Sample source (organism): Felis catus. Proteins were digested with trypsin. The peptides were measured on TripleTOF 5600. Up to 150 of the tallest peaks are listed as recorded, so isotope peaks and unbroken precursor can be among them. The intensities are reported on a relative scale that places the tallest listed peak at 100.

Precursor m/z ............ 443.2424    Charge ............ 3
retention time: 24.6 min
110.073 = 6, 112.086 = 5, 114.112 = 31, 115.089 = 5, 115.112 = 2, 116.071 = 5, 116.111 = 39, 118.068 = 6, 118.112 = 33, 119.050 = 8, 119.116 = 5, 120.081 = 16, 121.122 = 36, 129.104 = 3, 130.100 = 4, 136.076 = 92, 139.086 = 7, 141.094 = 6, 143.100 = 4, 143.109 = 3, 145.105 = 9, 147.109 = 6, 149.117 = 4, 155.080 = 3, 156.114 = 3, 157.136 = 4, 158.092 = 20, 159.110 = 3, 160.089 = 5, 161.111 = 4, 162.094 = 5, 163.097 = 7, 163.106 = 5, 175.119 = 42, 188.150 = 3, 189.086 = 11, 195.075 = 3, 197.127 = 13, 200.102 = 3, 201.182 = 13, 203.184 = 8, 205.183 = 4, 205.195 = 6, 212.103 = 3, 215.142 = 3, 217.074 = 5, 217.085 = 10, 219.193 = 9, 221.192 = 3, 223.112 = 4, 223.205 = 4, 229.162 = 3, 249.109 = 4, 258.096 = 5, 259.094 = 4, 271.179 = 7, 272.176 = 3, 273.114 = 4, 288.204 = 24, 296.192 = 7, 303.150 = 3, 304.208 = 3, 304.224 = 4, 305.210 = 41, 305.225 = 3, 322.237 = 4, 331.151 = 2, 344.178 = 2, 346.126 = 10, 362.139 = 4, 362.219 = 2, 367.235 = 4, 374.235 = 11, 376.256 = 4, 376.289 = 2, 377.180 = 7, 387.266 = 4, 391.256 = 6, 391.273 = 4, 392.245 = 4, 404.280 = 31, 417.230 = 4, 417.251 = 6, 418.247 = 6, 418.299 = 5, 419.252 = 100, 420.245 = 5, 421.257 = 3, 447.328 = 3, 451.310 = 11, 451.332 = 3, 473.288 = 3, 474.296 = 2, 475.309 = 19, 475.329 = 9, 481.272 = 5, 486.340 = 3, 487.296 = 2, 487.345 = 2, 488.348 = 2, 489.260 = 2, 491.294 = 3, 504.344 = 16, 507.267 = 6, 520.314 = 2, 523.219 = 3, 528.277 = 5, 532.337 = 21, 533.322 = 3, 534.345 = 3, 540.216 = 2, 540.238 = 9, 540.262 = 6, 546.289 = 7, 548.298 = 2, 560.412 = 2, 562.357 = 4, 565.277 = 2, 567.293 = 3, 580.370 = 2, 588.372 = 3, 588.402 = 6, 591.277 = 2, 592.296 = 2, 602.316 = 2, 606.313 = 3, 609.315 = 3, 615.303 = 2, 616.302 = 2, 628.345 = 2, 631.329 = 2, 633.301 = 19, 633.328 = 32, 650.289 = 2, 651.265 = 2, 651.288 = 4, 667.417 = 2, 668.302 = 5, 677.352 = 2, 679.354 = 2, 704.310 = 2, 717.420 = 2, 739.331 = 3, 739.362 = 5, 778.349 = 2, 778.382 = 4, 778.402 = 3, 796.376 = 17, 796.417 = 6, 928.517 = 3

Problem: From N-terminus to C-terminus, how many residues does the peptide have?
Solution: Length: 8 residues.

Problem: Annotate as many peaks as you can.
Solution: 175.119 -> y1, 288.204 -> y2, 417.251 -> y3, 546.289 -> y4, 633.328 -> y5, 796.376 -> y6, 419.252 -> b1, 532.337 -> b2, 158.092 -> y1-NH3, 271.179 -> y2-NH3, 528.277 -> y4-H2O, 615.303 -> y5-H2O, 616.302 -> y5-NH3, 778.382 -> y6-H2O, 391.256 -> a1, 504.344 -> a2, 667.417 -> a3, 259.094 -> int. EE, 346.126 -> int. SEE, 112.086 -> imm R-NH3, 136.076 -> imm Y, 305.210 -> whole tag, 114.112 -> tag reporter, 115.112 -> tag reporter, 116.111 -> tag reporter, 118.112 -> tag reporter, 119.116 -> tag reporter, 121.122 -> tag reporter

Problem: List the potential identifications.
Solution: {"[iTRAQ8plex]-NIYSEELR": 0.99}